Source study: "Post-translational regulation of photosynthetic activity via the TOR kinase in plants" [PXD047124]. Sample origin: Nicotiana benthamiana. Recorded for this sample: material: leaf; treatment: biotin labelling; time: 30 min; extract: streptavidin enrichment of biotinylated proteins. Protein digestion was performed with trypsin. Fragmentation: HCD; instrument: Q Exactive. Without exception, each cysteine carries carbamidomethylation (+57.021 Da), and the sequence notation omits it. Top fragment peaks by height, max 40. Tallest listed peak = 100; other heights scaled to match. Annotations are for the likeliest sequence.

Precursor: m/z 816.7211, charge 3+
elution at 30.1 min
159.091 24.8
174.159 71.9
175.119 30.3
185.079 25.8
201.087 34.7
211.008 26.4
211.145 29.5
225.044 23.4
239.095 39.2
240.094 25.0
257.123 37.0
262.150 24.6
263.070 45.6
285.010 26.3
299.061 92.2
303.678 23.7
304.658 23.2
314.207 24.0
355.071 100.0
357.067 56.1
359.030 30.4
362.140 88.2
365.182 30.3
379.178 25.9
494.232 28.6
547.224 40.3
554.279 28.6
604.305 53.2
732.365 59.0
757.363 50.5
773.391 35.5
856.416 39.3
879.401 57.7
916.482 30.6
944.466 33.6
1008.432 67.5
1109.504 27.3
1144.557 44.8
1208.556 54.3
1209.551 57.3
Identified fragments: y1 at 175.12, y2 at 262.15, b2 at 263.07, b3 at 362.14, b5 at 547.22, y5 at 604.31, y6 at 732.37, b7 at 757.36, b8 at 856.42, y7 at 879.40, y8 at 1008.43, y10-CH4SO at 1144.56, y10 at 1208.56, y10 13C at 1209.55
ID: M(ox)DVANPLVQQQSLEM(ox)QDLNSR
Confidence: high
Modified residues: oxidation on M1 and oxidation on M15; Elemental formula: C99H166N30O38S2; Monoisotopic mass: 2447.1421 Da; Share of listed intensity explained: 43%; Precursor neutral mass: 2447.141 Da